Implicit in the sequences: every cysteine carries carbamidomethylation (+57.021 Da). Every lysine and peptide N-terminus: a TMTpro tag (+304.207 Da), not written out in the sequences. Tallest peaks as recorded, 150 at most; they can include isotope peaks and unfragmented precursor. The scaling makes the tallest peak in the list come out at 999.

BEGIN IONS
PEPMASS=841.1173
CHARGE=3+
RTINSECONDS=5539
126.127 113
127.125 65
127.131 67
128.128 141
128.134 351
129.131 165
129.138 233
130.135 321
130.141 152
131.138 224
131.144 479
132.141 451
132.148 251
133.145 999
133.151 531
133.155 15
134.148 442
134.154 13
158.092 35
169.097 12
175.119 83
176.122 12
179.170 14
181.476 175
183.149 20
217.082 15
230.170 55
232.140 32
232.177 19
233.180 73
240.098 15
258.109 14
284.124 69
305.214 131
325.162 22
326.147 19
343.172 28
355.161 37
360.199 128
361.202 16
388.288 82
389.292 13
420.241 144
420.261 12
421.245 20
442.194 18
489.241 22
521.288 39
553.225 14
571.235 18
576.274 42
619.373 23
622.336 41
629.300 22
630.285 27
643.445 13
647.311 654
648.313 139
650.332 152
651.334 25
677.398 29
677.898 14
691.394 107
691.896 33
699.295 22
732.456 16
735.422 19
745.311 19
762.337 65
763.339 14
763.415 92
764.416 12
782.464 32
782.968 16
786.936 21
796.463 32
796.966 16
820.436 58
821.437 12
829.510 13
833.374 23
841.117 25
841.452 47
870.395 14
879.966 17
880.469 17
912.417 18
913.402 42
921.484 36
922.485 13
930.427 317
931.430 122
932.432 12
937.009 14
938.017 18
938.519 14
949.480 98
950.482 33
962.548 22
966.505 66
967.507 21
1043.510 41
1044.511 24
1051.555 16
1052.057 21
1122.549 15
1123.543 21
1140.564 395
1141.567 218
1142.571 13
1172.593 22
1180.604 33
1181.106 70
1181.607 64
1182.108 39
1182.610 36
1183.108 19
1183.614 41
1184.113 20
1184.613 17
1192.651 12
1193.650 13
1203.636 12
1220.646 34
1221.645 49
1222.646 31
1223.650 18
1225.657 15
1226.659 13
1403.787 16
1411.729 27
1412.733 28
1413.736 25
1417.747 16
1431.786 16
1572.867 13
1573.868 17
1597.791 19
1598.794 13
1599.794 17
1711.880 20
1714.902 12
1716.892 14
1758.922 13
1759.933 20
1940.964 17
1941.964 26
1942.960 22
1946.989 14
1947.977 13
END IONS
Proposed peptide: DTELGEKPLPADASEQGR (near certain)
PTMs: only the fixed ones | Monoisotopic mass: 2520.3317 Da | Mass error: -0.6 ppm | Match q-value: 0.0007 | Protein's organism: Mus musculus | Neutral mass: 2520.330 Da | Stretches of unproven order: none
Fragment annotation:
tag reporter 126.127
tag reporter 127.125
tag reporter 127.131
tag reporter 128.128
tag reporter 128.134
tag reporter 129.131
tag reporter 129.138
tag reporter 130.135
tag reporter 130.141
tag reporter 131.138
tag reporter 131.144
tag reporter 132.141
tag reporter 132.148
tag reporter 133.145
tag reporter 133.151
tag reporter 133.155
tag reporter 134.148
tag reporter 134.154
y_1-NH3 158.092
internal PA 169.097
y_1 175.119
y_1 iso1 176.122
internal SE 217.082
y_2 232.140
internal EQ-H2O 240.098
internal EQ 258.109
internal PAD 284.124
cleaved tag 305.214
y_3-NH3 343.172
internal PADA 355.161
y_3 360.199
y_3 iso1 361.202
b_1 420.241
b_1 iso1 421.245
internal PADAS 442.194
y_4 489.241
b_2 521.288
internal PADASE 571.235
y_5 576.274
internal GEK 619.373
a_3 622.336
y_6-H2O 629.300
y_6-NH3 630.285
internal KPL 643.445
y_6 647.311
y_6 iso1 648.313
b_3 650.332
b_3 iso1 651.334
b_7++ 691.394
b_7++ iso1 691.896
internal LGEK 732.456
a_4 735.422
y_7-NH3 745.311
y_7 762.337
y_7 iso1 763.339
b_4 763.415
b_4 iso1 764.416
y_12++ 786.936
b_9++ 796.463
b_9++ iso1 796.966
b_5 820.436
b_5 iso1 821.437
y_8 833.374
p+++ 841.117
p+++ iso1 841.452
y_14++ 879.966
y_14++ iso1 880.469
y_9-H2O 912.417
y_9-NH3 913.402
a_6 921.484
a_6 iso1 922.485
y_9 930.427
y_9 iso1 931.430
y_9 iso2 932.432
b_12++ 938.017
b_12++ iso1 938.519
b_6 949.480
b_6 iso1 950.482
y_10 1043.510
y_10 iso1 1044.511
y_17++ 1051.555
y_17++ iso1 1052.057
y_11-H2O 1122.549
y_11-NH3 1123.543
y_11 1140.564
y_11 iso1 1141.567
y_11 iso2 1142.571
y_12 1572.867
y_12 iso1 1573.868
y_14 1758.922
y_14 iso1 1759.933

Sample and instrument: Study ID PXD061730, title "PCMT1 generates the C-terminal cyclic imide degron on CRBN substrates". The study covers Homo sapiens and Mus musculus. The sample: run type: fraction series; material: hippocampus; tmt channels: wild type and Crbn knockout mice (4 each); fraction: 10. Peptides were generated by digestion with trypsin. Precursors were fragmented using HCD; instrument: Orbitrap Eclipse.